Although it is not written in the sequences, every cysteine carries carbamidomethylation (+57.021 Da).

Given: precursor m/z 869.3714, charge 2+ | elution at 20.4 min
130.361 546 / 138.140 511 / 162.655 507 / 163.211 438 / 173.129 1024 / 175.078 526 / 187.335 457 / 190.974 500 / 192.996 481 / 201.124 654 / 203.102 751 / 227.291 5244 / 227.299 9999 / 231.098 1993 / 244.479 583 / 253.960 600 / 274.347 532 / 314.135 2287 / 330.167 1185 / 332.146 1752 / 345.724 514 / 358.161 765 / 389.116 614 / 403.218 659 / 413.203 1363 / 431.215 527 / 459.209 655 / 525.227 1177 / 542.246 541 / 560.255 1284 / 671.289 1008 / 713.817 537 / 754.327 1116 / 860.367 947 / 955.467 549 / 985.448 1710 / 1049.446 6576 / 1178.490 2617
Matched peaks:
1049.446 → y9
525.227 → y9²⁺
1178.490 → y10 +E
754.327 → y13²⁺ +TVE
231.098 → b2 +TE
332.146 → b3 +T
431.215 → b4 +V
560.255 → b5 +E
201.124 → y2-NH3
985.448 → y9-CH4SO
314.135 → b3-H2O
413.203 → b4-H2O
542.246 → b5-H2O
671.289 → b6-H2O
203.102 → a2
403.218 → a4
860.367 → parent-H2O²⁺
330.167 → int ETV
358.161 → int VEE
459.209 → int ETVE
Putative IDs: {"TETVEEPM[Oxidation]EEEEAAK": 0.90}
Chemical formula: C70H112N16O33S | Calculated mass: 1736.7298 Da | Mass error: -0.9 ppm | Bond coverage: 5 of 14 | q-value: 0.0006 | Source protein: Endoplasmin (HSP90B1, P14625) | Stretches of unproven order: T1-E2, P7-K15

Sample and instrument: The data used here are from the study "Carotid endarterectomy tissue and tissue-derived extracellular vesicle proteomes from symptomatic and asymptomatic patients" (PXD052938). Sample source (organism): Homo sapiens. Proteolysis was carried out with trypsin. Instrument: Orbitrap Exploris 480, HCD.